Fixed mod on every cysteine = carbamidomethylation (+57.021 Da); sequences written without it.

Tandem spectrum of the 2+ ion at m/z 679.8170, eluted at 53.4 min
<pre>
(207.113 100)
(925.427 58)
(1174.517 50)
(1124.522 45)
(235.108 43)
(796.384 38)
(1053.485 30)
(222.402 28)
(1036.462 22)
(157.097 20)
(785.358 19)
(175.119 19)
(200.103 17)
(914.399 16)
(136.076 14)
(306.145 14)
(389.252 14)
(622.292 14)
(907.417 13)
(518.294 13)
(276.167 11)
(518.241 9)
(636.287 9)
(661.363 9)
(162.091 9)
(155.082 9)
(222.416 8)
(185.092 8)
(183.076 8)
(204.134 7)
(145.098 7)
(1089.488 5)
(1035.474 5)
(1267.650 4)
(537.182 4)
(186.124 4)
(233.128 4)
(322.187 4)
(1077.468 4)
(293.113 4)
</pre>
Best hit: SFAQEDYEITR
Confidence: confident, 99%
Could also be: none close
PTMs: none | Formula: C59H87N15O22 | Theoretical neutral mass: 1357.6150 Da | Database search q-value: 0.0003 | Protein match: ABC transporter B family member 27 (KK1_002959, A0A151SPJ5) | Residues: 260-270
Fragment matches:
136.076  imm(Y)
175.119  y1
200.103  AQ internal
207.113  a2
235.108  b2
276.167  y2
293.113  YE internal
306.145  b3
389.252  y3
518.241  y8-H2O++
518.294  y4
537.182  EDYE internal
796.384  y6
907.417  y7-H2O
925.427  y7
1035.474  y8-H2O
1036.462  y8-NH3
1053.485  y8
1124.522  y9

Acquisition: Sample source (organism): Cajanus cajan. The sample: material: leaf. Enzyme used for proteolysis: trypsin. Instrument of acquisition: Q Exactive HF.